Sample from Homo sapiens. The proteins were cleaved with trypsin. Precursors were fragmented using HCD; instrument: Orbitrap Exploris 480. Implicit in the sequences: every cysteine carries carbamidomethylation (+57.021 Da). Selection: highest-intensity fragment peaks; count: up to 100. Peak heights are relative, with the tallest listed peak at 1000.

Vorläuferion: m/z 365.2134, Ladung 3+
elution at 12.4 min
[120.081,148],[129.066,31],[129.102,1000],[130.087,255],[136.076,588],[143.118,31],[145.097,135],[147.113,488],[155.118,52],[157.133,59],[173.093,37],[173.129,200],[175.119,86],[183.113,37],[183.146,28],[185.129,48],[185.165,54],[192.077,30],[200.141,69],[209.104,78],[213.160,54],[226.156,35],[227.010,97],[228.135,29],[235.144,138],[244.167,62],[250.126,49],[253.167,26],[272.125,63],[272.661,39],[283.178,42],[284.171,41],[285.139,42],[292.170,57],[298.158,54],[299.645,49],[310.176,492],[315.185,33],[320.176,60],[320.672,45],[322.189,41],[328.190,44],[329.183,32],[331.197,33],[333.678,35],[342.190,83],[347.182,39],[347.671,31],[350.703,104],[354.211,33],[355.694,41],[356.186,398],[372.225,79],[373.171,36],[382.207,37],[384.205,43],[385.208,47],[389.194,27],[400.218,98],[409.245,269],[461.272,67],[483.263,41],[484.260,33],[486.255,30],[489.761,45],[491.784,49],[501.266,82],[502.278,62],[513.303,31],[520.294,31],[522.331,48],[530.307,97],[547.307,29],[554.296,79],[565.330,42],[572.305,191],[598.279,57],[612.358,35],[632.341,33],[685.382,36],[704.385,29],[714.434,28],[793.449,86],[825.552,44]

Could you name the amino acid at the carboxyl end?
Lysine, symbol K.

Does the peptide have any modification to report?
The answer is no.

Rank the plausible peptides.
TAKAEAIVYK
Probability: 0.99
Other candidates: -

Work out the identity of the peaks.
147.11: y1
310.18: y2
409.25: y3
522.33: y4
793.45: y7
461.27: y8 2+
173.09: b2
372.23: b4
501.27: b5
572.31: b6
685.38: b7
129.10: y1-H2O
130.09: y1-NH3
283.18: b3-H2O
354.21: b4-H2O
483.26: b5-H2O
554.30: b6-H2O
145.10: a2
272.13: int(AEA)
329.18: int(KAE)
385.21: int(AEAI)
400.22: int(AKAE)
136.08: imm Y